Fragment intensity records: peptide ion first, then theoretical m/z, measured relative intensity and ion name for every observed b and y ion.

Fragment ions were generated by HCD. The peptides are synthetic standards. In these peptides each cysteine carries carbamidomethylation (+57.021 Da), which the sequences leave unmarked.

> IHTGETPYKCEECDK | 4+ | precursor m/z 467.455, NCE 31
'147.113','0.112' y_1;
'251.150','0.362' b_2;
'262.140','0.055' y_2;
'269.635','0.050' b_5^2+;
'320.158','0.054' b_6^2+;
'352.198','0.080' b_3;
'409.219','0.091' b_4;
'410.171','0.500' y_9^3+;
'422.170','0.141' y_3;
'484.694','0.196' y_7^2+;
'538.262','0.845' b_5;
'551.213','0.118' y_4;
'566.226','0.407' y_8^2+;
'574.236','0.012' b_14^3+;
'594.279','0.031' b_10^2+;
'614.752','1.000' y_9^2+;
'639.310','0.086' b_6;
'665.276','0.041' y_10^2+;
'680.256','0.080' y_5;
'840.286','0.335' y_6;
'968.381','0.222' y_7;
'1131.445','0.080' y_8

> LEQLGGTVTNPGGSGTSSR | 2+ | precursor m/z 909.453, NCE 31
'175.119','0.058' y_1;
'243.134','0.172' b_2;
'262.151','0.049' y_2;
'349.183','0.052' y_3;
'371.193','0.572' b_3;
'403.194','0.018' y_9^2+;
'450.231','0.022' y_4;
'484.277','0.089' b_4;
'507.252','0.058' y_5;
'541.298','0.024' b_5;
'560.273','0.274' y_12^2+;
'594.284','0.050' y_6;
'598.320','0.032' b_6;
'651.306','0.068' y_7;
'699.367','0.049' b_7;
'708.327','0.074' y_8;
'724.360','0.032' y_16^2+;
'798.436','0.025' b_8;
'805.380','1.000' y_9;
'899.483','0.017' b_9;
'919.423','0.323' y_10;
'1013.526','0.026' b_10;
'1020.470','0.538' y_11;
'1119.539','0.420' y_12;
'1220.587','0.128' y_13;
'1277.608','0.228' y_14;
'1334.630','0.688' y_15;
'1447.714','0.195' y_16;
'1575.772','0.020' y_17

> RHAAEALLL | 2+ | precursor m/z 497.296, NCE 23
'132.102','0.077' y_1;
'245.186','0.268' y_2;
'283.146','0.006' b_5^2+;
'294.167','0.005' b_2;
'318.664','0.201' b_6^2+;
'358.270','0.011' y_3;
'365.204','0.007' b_3;
'375.206','0.602' b_7^2+;
'429.307','0.007' y_4;
'431.748','0.310' b_8^2+;
'436.242','0.009' b_4;
'565.284','0.027' b_5;
'636.321','0.256' b_6;
'749.405','1.000' b_7;
'862.489','0.194' b_8

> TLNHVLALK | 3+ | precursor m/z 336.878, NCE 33
'147.113','1.000' y_1;
'215.139','0.063' b_2;
'260.197','0.397' y_2;
'331.234','0.297' y_3;
'340.726','0.213' y_6^2+;
'397.748','0.072' y_7^2+;
'444.318','0.263' y_4;
'466.241','0.073' b_4;
'543.386','0.221' y_5;
'565.309','0.055' b_5;
'680.445','0.108' y_6;
'794.488','0.059' y_7

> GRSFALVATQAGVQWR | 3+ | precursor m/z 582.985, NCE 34
'175.119','0.477' y_1;
'361.198','0.124' y_2;
'366.214','0.108' b_7^2+;
'401.732','0.052' b_8^2+;
'489.257','0.229' y_3;
'519.267','0.255' b_5;
'558.301','0.064' y_10^2+;
'588.325','0.151' y_4;
'632.352','0.790' b_6;
'645.347','0.965' y_5;
'716.384','1.000' y_6;
'723.896','0.048' y_13^2+;
'731.420','0.619' b_7;
'802.457','0.402' b_8;
'844.442','0.318' y_7;
'845.463','0.147' y_15^2+;
'903.505','0.140' b_9;
'1016.527','0.136' y_9;
'1159.622','0.049' b_12

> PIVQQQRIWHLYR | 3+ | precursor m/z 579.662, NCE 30
'175.119','0.065' y_1;
'211.144','0.141' b_2;
'310.213','0.021' b_3;
'425.748','0.023' b_7^2+;
'522.299','0.017' y_7^2+;
'586.328','0.042' y_8^2+;
'588.325','0.033' y_4;
'643.859','0.013' b_10^2+;
'650.357','0.076' y_9^2+;
'714.386','0.256' y_10^2+;
'763.921','1.000' y_11^2+;
'774.405','0.025' y_5;
'820.463','0.314' y_12^2+;
'887.489','0.016' y_6